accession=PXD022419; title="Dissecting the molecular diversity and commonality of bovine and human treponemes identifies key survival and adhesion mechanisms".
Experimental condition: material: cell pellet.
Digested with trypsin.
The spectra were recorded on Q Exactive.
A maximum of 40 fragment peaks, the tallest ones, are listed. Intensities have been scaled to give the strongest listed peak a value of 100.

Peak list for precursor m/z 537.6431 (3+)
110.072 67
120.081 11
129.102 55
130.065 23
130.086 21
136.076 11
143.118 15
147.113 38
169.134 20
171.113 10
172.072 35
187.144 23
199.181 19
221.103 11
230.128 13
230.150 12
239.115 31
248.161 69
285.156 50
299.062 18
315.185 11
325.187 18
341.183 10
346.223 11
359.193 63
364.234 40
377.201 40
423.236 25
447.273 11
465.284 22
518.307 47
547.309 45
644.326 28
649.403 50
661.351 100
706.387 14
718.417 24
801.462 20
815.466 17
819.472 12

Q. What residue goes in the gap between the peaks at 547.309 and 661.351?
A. Delta = 114.042; match: asparagine (N) (residue mass 114.043).

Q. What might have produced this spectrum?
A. {"LIHTALSTINGIETK": 0.99}

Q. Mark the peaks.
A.
110.072 → H immonium
129.102 → y1-H2O
130.086 → y1-NH3
143.118 → internal GI-CO
147.113 → y1
171.113 → internal GI
172.072 → internal NG
199.181 → a2
221.103 → internal HT-H2O
230.150 → y2-H2O
239.115 → internal HT
248.161 → y2
285.156 → internal ING
346.223 → b3-H2O
359.193 → y3-H2O
364.234 → b3
377.201 → y3
423.236 → internal IHTA
447.273 → b4-H2O
465.284 → b4
518.307 → b5-H2O
547.309 → y5
644.326 → y6-NH3
649.403 → b6
661.351 → y6
819.472 → b8-H2O

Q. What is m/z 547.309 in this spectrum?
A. m/z 547.309 is labelled y5, which refers to the last 5 residues (GIETK), charge 1+.

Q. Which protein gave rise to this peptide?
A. RNA-binding protein KhpB (khpB, A0AAE6M8Q9, Treponema phagedenis), residues 198 to 212.